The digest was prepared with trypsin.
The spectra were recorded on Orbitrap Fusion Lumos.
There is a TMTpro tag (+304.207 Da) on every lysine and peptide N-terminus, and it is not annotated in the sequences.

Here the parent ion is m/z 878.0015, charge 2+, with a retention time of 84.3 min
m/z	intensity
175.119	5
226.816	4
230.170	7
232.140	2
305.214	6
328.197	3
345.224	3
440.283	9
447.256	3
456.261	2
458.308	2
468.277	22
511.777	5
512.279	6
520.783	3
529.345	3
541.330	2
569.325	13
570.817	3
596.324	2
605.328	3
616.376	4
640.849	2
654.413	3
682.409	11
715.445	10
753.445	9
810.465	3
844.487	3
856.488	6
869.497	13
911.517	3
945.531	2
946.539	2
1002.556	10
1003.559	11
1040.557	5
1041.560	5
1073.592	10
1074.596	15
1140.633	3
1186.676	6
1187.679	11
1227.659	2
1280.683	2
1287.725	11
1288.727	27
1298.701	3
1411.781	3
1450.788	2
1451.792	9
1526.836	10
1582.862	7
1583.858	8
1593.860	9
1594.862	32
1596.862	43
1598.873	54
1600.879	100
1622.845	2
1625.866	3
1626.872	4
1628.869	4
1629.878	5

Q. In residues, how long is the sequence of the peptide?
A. Length: 14 residues.

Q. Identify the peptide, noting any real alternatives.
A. YTLAGTEVSALLGR (confident)

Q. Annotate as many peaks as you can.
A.
ion	m/z
y1	175.119
y2	232.140
whole tag	305.214
y3-NH3	328.197
y3	345.224
a1	440.283
y4	458.308
b1	468.277
y5	529.345
a2	541.330
b2	569.325
y6	616.376
a3	654.413
b3	682.409
y7	715.445
b4	753.445
b5	810.465
y8	844.487
b6	911.517
y9	945.531
y10	1002.556
y10 iso1	1003.559
b7	1040.557
b7 iso1	1041.560
y11	1073.592
y12	1186.676
y13	1287.725

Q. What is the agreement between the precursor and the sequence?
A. Against the calculated m/z of 878.0022, the error is -0.8 ppm.

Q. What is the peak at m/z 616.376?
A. At m/z 616.376: y6, corresponding to the last 6 residues (SALLGR), charge 1+.

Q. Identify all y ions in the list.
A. y1, y2, y3, y4, y5, y6, y7, y8, y9, y10, y11, y12 and y13.